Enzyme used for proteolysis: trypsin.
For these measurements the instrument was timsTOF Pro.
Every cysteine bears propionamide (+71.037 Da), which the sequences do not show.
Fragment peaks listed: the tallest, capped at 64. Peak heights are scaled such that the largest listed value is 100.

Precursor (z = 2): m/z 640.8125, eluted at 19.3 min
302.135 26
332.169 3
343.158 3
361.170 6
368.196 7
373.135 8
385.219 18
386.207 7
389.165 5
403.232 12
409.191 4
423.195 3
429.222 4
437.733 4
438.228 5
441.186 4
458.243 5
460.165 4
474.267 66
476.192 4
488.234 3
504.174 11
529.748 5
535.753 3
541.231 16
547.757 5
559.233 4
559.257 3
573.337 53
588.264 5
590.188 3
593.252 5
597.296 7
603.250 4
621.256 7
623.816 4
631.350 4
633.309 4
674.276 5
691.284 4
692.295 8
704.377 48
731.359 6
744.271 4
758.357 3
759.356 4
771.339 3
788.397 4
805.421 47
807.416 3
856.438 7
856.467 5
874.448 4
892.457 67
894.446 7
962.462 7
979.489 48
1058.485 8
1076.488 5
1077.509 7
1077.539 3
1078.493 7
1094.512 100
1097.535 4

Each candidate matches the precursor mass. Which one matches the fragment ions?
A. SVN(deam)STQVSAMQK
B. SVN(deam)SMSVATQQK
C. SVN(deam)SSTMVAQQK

C fits best. A count of matched b and y ions gives 7 for A, 8 for B and 13 for C.

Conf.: very strong
Labelled peaks: y10 = 1094.51 | y8 = 892.46 | y4 = 474.27 | y5 = 573.34 | y6 = 704.38 | y9 = 979.49 | y7 = 805.42 | b3 = 302.14 | y3-H2O = 385.22 | y3 = 403.23 | y11^2 = 597.30 | y3-NH3 = 386.21 | y9-NH3 = 962.46 | a4 = 361.17 | y10^2 = 547.76 | b4 = 389.17 | y8-H2O^2 = 437.73 | b5 = 476.19 | y8-H2O = 874.45 | b6-H2O = 559.23 | y7-NH3 = 788.40